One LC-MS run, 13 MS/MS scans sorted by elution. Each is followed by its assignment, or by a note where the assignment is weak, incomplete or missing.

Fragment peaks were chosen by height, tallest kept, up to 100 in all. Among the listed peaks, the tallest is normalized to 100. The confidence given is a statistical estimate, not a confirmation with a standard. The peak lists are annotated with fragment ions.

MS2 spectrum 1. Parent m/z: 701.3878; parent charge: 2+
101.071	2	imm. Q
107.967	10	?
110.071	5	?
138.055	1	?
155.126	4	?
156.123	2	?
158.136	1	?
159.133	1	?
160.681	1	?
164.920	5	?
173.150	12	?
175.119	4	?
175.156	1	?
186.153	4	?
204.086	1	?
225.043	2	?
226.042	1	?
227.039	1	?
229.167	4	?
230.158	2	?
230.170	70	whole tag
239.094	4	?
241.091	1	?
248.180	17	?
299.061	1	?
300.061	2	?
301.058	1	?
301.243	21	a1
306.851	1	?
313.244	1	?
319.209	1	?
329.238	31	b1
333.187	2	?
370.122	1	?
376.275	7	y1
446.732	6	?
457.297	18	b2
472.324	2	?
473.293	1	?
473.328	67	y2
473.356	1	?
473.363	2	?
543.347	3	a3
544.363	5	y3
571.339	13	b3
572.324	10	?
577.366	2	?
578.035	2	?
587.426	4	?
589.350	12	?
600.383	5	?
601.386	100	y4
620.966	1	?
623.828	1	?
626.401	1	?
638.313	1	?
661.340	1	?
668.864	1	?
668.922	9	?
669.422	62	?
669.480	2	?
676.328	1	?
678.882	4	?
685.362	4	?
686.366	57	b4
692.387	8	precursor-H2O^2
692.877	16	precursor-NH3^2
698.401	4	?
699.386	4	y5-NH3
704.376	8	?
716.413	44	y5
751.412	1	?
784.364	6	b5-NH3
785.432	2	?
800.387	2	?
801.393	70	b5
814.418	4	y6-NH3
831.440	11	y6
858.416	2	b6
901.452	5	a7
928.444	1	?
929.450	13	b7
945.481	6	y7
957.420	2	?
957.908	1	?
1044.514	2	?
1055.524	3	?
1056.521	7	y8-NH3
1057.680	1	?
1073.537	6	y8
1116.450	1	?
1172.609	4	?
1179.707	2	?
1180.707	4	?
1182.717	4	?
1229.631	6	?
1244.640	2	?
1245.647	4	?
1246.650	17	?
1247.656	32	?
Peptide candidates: {"[TMT6plex]-VQNN[Deamidated]N[Deamidated]GAPK[TMT6plex]": 0.99}
Chemical formula: C54[13C]8H102N14[15N]2O20; Intensity explained: 64%; Precursor neutral mass: 1400.761 Da

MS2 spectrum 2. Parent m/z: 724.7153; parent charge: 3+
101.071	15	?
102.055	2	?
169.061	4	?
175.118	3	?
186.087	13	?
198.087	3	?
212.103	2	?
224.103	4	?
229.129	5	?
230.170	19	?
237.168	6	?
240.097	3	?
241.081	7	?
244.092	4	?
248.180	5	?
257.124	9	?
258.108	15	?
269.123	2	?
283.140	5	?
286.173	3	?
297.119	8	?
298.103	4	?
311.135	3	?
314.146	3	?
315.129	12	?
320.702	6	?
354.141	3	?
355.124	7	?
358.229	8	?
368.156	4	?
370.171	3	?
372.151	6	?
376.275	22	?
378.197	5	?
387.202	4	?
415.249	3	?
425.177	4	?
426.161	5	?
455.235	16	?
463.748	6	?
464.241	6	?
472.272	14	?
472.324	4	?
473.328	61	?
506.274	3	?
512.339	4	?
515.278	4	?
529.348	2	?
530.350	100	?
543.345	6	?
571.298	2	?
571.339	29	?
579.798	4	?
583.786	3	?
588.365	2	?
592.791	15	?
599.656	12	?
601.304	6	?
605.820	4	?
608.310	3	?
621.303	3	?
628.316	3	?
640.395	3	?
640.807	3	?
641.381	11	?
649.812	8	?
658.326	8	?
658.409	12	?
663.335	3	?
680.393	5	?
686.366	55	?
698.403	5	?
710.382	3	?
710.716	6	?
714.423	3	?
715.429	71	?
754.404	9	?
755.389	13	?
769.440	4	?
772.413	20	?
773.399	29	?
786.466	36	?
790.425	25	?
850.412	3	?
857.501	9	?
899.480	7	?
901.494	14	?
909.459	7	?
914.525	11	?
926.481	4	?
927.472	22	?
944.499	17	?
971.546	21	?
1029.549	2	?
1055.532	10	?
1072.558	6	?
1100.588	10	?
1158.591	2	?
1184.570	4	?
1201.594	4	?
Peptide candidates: no peptide assigned
Precursor neutral mass: 2171.124 Da

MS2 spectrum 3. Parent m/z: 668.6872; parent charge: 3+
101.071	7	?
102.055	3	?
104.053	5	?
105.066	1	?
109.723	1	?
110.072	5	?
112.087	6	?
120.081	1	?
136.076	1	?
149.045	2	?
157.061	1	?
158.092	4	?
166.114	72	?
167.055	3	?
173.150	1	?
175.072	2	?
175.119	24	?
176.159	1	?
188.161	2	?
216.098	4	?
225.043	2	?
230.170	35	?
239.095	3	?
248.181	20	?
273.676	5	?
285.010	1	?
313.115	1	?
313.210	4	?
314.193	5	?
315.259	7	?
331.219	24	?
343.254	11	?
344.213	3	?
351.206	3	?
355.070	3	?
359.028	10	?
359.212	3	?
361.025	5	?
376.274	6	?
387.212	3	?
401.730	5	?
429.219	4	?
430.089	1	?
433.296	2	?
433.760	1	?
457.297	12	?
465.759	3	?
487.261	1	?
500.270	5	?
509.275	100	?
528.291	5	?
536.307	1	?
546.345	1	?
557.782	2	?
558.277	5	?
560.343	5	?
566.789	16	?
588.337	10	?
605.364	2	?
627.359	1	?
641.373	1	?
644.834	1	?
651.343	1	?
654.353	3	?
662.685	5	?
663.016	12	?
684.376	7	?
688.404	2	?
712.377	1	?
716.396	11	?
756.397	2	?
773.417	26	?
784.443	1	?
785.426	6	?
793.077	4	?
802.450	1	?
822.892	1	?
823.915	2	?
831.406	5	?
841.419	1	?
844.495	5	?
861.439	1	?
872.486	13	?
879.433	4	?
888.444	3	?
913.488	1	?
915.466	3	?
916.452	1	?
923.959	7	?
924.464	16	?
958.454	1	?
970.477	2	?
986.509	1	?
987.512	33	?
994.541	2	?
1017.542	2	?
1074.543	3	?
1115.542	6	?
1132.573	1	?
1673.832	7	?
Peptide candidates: no reliable match
Precursor neutral mass: 2003.040 Da

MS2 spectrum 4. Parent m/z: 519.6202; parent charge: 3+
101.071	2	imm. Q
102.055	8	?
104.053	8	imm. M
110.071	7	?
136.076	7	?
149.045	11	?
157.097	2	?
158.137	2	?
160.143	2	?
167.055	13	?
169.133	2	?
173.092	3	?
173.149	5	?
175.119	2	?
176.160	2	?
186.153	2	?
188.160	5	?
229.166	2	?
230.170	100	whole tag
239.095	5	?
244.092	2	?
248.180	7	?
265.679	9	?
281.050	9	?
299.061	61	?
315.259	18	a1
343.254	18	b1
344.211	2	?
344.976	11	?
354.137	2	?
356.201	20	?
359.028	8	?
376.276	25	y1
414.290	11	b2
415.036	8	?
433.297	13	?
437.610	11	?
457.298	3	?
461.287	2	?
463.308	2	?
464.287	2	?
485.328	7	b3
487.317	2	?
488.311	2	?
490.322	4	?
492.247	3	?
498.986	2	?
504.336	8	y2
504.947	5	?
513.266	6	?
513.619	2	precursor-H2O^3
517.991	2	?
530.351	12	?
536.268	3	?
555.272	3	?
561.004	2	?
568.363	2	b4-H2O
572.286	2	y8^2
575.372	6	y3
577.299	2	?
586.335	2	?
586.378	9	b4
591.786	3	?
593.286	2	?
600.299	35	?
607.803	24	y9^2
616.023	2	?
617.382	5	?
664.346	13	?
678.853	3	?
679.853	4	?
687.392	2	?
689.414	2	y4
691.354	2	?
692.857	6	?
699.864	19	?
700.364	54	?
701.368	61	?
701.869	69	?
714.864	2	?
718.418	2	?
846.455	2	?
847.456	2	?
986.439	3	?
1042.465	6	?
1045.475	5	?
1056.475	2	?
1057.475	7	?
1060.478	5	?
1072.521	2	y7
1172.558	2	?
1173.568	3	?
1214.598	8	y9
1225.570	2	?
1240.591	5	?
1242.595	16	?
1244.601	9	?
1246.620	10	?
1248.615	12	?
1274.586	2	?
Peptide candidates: {"[TMT6plex]-IAATMENAQK[TMT6plex] with a sodium ion in place of a proton (+21.982 Da) (unlocalised)": 0.90}
Precursor neutral mass: 1555.839 Da

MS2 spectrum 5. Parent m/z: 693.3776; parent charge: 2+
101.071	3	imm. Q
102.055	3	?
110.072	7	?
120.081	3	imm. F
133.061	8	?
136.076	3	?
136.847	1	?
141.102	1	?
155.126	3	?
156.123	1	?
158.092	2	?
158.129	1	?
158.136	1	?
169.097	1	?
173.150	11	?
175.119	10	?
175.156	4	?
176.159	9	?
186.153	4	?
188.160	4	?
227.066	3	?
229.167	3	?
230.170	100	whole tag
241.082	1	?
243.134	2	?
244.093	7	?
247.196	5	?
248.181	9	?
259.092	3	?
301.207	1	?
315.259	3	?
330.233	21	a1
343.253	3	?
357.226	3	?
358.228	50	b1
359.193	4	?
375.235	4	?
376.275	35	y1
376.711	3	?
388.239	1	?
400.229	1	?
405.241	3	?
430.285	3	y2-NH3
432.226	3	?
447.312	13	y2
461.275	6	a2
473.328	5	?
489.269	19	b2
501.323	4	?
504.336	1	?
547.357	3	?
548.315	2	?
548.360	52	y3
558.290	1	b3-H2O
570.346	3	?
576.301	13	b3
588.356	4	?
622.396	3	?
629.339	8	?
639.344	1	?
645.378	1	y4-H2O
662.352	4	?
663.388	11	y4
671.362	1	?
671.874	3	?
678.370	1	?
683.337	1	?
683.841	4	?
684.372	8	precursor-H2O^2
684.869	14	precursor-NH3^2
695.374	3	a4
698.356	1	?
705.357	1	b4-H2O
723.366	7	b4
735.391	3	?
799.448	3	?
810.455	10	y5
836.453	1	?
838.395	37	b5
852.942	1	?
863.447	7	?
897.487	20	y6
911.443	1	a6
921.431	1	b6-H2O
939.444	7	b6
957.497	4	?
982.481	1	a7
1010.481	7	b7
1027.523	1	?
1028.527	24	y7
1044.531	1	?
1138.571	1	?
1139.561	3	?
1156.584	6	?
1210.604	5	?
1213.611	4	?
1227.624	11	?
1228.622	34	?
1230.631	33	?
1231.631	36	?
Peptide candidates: {"[TMT6plex]-QMSFDTAK[TMT6plex]": 0.99}
Chemical formula: C55[13C]8H102N12[15N]2O18S; Intensity explained: 58%; Precursor neutral mass: 1384.741 Da; Specificity: one end was not made by the enzyme

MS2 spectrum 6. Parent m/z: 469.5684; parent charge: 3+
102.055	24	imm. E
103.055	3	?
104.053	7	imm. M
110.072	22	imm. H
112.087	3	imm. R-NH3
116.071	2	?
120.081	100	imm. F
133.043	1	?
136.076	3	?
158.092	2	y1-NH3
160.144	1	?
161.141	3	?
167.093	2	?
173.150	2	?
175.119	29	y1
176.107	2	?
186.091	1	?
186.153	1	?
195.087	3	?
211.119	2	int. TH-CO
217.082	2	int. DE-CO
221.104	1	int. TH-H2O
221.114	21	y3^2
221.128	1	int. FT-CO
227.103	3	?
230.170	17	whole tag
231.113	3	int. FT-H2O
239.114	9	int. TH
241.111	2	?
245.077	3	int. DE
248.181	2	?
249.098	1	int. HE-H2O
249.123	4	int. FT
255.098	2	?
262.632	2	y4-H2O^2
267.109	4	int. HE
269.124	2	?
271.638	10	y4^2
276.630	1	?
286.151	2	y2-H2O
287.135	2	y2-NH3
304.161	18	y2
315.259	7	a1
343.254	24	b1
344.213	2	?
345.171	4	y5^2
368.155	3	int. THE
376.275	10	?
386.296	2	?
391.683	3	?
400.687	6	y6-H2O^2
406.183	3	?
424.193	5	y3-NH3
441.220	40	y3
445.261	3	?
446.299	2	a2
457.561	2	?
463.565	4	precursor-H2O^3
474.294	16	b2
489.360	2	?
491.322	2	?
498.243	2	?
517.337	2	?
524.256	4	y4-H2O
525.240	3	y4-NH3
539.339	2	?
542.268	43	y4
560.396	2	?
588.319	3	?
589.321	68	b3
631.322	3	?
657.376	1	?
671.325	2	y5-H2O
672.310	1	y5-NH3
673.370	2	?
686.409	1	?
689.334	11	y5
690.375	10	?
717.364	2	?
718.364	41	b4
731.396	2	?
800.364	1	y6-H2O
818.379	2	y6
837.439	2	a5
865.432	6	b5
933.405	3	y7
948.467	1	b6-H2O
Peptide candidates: {"[TMT6plex]-LMDEFTHER": 0.75}
Precursor neutral mass: 1405.683 Da

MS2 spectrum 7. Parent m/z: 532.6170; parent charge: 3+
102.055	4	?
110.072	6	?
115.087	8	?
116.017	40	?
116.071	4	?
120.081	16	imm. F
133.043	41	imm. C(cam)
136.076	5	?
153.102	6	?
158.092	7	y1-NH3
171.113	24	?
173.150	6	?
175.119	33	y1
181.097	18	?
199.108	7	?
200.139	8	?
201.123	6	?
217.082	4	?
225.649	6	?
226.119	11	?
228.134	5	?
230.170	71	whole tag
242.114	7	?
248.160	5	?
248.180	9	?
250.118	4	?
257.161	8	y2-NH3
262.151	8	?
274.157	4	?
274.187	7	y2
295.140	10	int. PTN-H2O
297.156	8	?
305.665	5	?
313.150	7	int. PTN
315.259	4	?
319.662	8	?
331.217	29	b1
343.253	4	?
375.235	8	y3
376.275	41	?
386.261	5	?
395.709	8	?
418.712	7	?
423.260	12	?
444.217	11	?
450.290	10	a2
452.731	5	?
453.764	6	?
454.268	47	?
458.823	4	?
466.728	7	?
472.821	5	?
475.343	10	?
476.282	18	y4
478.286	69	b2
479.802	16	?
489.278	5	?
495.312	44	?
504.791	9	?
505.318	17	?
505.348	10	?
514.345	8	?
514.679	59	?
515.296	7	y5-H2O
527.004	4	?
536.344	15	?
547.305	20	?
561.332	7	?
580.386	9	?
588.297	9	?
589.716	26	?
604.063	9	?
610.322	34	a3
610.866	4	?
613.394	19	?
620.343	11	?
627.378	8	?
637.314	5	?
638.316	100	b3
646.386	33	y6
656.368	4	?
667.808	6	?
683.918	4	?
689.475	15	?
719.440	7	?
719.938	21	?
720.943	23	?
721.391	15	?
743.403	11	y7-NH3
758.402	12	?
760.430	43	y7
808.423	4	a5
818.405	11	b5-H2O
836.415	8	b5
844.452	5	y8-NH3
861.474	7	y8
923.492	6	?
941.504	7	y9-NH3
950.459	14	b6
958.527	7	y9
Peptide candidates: {"[TMT6plex]-TFC[Carbamidomethyl]PTNLGTTVR": 0.99}
Chemical formula: C66[13C]4H115N18[15N]O21S; Intensity explained: 43%; Precursor neutral mass: 1594.829 Da; Specificity: one end was not made by the enzyme

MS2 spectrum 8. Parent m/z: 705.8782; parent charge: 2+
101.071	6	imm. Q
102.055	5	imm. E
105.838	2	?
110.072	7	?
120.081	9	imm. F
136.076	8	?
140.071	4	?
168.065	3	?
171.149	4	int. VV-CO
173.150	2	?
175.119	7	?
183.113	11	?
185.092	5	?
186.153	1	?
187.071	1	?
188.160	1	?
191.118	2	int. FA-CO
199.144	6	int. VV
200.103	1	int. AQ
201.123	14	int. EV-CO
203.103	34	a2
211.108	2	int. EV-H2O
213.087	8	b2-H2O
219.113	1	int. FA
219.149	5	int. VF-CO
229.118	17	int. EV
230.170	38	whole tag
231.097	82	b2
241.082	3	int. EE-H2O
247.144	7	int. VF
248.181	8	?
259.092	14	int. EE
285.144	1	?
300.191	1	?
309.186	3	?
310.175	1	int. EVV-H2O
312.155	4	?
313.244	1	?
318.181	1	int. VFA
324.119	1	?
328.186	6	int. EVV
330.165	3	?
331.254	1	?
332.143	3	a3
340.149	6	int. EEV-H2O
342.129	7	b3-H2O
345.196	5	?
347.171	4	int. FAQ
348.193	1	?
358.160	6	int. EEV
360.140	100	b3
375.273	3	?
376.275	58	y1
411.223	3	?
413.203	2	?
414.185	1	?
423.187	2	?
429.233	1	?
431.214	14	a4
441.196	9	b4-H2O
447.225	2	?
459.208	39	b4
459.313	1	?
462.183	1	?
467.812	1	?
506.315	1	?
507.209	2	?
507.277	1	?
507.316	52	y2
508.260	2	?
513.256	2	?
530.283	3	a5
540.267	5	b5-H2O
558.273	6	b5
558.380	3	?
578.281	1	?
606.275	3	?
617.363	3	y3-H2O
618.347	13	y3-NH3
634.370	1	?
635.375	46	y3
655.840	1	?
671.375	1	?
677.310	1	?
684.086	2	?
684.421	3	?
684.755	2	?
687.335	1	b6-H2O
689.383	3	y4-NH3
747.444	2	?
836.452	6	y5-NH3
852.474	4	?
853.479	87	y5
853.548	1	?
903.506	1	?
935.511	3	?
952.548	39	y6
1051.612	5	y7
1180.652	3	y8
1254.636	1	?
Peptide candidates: {"TEEVVFAQMK[TMT6plex]": 0.99}
Chemical formula: C60[13C]4H104N13[15N]O19S; Intensity explained: 85%; Precursor neutral mass: 1409.742 Da

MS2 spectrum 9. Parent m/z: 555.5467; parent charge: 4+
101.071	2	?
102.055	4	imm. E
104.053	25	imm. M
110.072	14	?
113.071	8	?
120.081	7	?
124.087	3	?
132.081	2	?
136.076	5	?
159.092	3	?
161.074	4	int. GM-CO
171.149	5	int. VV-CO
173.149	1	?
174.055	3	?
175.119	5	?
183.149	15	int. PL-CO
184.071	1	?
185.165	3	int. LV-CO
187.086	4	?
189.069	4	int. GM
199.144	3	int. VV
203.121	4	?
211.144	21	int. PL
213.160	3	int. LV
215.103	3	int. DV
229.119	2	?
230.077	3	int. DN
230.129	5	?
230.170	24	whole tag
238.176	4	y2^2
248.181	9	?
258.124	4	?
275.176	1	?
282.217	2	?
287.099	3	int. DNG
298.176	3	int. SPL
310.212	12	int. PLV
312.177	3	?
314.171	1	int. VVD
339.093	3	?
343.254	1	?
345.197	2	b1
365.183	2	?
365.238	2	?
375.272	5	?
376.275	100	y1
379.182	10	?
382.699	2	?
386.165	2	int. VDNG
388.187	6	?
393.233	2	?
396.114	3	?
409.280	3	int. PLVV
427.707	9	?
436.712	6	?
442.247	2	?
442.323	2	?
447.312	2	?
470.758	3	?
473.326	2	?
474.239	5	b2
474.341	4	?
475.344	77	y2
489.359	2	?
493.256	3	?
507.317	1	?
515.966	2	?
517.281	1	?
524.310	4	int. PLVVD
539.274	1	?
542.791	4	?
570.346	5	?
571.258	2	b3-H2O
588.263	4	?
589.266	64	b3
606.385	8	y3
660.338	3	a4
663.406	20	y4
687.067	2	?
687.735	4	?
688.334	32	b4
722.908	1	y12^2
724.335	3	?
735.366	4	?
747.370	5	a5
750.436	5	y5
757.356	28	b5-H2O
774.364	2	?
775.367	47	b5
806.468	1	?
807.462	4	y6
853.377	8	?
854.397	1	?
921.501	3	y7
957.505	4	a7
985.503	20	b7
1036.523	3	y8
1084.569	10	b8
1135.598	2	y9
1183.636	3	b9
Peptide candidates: {"[TMT6plex]-DEDVSPLVVDNGSGMVK[TMT6plex]": 0.99}
Chemical formula: C89[13C]8H161N21[15N]2O33S; Intensity explained: 74%; Precursor neutral mass: 2218.158 Da; Specificity: one end was not made by the enzyme

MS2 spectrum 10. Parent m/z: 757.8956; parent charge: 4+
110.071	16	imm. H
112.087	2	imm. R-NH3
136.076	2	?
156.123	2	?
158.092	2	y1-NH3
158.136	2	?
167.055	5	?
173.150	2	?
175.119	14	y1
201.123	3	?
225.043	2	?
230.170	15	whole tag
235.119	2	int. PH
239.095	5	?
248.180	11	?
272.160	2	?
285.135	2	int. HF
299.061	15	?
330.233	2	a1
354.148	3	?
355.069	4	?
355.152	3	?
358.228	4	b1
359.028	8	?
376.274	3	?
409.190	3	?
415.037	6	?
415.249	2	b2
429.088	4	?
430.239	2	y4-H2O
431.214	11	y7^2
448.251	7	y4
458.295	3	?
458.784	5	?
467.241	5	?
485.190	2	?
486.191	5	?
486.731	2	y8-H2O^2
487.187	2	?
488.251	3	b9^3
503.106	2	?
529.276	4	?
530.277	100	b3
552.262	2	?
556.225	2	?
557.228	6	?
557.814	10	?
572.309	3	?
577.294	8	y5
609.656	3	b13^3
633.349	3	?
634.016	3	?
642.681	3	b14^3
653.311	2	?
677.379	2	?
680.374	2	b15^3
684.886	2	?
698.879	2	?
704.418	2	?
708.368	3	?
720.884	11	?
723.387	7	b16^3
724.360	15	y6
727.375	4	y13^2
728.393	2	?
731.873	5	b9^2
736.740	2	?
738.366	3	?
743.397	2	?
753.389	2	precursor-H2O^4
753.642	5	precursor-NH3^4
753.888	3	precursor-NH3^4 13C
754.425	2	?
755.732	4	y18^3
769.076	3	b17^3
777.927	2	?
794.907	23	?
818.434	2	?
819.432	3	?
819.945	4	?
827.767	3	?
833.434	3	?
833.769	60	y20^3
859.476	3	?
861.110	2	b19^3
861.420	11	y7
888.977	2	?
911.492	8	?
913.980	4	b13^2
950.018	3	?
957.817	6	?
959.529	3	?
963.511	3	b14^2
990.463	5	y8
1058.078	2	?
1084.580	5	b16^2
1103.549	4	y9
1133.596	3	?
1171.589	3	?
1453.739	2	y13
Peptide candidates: {"[TMT6plex]-QGDPHGK[TMT6plex]FDLPPGVLEHFETATR with a sodium ion in place of a proton (+21.982 Da) (unlocalised)": 0.90}
Precursor neutral mass: 3027.553 Da

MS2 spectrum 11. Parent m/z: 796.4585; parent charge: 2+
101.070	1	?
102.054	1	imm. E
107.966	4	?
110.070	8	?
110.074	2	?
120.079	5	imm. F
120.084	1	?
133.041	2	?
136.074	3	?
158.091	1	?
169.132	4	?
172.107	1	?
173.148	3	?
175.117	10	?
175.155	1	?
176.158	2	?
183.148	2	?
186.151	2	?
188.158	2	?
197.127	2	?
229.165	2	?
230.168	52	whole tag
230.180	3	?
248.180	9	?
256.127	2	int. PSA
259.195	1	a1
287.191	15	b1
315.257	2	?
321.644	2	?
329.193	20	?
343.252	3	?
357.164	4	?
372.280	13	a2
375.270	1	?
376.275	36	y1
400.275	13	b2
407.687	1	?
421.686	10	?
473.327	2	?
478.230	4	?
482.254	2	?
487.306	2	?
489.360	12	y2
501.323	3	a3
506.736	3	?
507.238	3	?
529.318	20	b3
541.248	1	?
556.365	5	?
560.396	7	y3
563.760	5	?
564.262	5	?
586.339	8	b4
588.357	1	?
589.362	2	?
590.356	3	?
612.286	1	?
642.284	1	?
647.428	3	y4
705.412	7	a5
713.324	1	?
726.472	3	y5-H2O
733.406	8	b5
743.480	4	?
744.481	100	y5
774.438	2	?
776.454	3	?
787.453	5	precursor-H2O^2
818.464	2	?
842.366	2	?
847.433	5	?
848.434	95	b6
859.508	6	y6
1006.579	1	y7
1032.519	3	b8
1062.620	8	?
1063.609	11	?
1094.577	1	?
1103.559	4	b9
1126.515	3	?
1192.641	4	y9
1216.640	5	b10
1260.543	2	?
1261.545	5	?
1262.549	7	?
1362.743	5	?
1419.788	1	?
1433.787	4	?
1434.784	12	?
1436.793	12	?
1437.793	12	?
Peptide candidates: {"[TMT6plex]-GIEGFDPSALK[TMT6plex]": 0.99}
Chemical formula: C67[13C]8H120N14[15N]2O21; Intensity explained: 63%; Precursor neutral mass: 1590.902 Da; Specificity: one end was not made by the enzyme

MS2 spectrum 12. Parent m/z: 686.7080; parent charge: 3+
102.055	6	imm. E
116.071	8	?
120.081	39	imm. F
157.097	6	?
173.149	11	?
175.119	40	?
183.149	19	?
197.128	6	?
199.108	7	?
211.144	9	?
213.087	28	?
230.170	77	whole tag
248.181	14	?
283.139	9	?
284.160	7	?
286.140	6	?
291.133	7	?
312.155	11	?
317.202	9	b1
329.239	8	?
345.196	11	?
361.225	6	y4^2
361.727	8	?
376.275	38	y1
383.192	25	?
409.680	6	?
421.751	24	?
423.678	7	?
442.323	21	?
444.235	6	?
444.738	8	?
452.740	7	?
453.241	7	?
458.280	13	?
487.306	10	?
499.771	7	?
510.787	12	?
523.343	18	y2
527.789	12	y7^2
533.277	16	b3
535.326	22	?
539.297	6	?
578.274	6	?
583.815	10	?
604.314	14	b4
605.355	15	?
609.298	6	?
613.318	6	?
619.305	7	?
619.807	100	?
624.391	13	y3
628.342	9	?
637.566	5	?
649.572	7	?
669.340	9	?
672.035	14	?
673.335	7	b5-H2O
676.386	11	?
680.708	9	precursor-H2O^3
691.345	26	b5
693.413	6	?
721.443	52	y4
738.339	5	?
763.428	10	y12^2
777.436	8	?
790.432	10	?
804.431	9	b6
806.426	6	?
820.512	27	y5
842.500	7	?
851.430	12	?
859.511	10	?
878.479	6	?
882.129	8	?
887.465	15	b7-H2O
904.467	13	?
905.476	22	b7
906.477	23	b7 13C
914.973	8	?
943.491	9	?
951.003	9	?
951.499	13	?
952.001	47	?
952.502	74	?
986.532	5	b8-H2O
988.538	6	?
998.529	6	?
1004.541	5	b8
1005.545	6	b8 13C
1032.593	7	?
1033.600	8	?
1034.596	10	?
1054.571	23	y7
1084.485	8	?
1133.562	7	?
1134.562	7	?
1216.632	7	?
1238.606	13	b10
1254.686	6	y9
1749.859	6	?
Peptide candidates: {"[TMT6plex]-SSEASITVPDVPTFK[TMT6plex] with a sodium ion in place of a proton (+21.982 Da); the site is not settled": 0.90}
Precursor neutral mass: 2057.102 Da

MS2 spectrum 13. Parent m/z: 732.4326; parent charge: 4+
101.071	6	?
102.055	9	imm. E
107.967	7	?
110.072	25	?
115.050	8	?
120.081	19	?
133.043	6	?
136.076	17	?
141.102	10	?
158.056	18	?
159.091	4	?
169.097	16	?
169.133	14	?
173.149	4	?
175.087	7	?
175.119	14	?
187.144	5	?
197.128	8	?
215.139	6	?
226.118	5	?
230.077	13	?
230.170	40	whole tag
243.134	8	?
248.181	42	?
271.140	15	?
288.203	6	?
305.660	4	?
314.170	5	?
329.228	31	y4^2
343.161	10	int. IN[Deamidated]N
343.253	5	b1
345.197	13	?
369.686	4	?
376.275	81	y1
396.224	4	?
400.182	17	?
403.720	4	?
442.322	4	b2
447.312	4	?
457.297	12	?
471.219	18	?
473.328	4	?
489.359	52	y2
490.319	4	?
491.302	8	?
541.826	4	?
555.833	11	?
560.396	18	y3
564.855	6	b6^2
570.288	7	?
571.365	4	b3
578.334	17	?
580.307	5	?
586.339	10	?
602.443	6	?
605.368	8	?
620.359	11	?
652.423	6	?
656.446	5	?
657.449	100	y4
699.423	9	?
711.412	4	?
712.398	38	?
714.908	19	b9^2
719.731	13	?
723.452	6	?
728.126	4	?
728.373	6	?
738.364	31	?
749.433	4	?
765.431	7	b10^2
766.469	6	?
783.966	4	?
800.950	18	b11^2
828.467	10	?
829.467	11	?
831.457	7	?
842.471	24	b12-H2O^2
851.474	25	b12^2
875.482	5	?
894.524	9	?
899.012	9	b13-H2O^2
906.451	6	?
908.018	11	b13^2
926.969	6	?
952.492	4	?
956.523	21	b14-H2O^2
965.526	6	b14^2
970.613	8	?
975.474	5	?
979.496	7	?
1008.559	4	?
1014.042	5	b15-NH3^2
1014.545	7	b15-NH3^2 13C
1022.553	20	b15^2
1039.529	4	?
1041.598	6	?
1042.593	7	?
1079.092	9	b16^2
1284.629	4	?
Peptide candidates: {"[TMT6plex]-LVEAEK[TMT6plex]ANDTATIN[Deamidated]NLLPAIK[TMT6plex]": 0.75, "[TMT6plex]-LVEAEK[TMT6plex]ANDTATINN[Deamidated]LLPAIK[TMT6plex]": 0.25}
Too few site-determining ions to place the modification firmly.
Precursor neutral mass: 2925.701 Da

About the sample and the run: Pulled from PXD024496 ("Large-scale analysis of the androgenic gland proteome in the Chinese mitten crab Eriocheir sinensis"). Sample from Eriocheir sinensis. Androgenic glands ground in liquid nitrogen, sonicated in lysis buffer, proteins digested; peptides likely fractionated and analysed by LC-MS/MS on a Q Exactive HF. Conditions of this sample: material: androgenic gland. Cleaved with trypsin. Run on Q Exactive HF, fragmented with HCD.